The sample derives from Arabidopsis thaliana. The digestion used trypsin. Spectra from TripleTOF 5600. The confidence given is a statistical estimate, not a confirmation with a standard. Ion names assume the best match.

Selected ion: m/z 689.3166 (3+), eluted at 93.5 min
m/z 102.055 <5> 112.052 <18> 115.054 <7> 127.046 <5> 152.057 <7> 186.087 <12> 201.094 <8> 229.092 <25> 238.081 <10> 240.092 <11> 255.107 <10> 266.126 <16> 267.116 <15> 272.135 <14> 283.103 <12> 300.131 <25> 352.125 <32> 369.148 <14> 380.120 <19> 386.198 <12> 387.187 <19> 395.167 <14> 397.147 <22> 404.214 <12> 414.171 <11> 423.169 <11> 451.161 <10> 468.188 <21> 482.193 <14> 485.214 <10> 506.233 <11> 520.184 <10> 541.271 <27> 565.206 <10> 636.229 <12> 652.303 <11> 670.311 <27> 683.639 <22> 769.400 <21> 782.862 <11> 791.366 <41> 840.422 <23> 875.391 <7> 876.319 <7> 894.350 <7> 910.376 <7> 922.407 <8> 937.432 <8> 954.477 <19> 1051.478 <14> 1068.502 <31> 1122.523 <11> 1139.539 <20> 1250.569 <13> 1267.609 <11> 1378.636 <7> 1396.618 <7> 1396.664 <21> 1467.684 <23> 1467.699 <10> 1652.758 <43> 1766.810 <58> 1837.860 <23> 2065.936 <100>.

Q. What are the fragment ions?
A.
102.055: imm(E)
186.087: int(NA)
229.092: b3
266.126: int(HQ)
272.135: a4
283.103: b4-NH3
300.131: b4
386.198: y3-H2O
387.187: y3-NH3
395.167: int(EHQ)
397.147: b5-NH3
404.214: y3
414.171: b5
468.188: b6-NH3
485.214: b6
541.271: y4
652.303: y5-H2O
670.311: y5
683.639: precursor-NH3 3+
782.862: y14-NH3 2+
791.366: y14 2+
840.422: y7
875.391: y16-NH3 2+
910.376: b10-NH3
937.432: y8-NH3
954.477: y8
1051.478: y9-NH3
1068.502: y9
1122.523: y10-NH3
1139.539: y10
1250.569: y11-NH3
1267.609: y11
1378.636: b15-H2O
1396.618: b15
1396.664: y12
1467.684: y13
1652.758: y15
1766.810: y16
1837.860: y17
2065.936: precursor

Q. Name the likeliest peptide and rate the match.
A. {"GGNANANAEQANNAVEHQEK": 0.99}

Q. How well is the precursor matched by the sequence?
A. The calculated m/z comes out at 689.3143, for an error of +3.4 ppm.

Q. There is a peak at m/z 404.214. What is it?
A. The signal at m/z 404.214 is annotated y3: the last 3 residues (QEK), charge 1+.

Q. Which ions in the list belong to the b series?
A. b3, b4, b5, b6 and b15.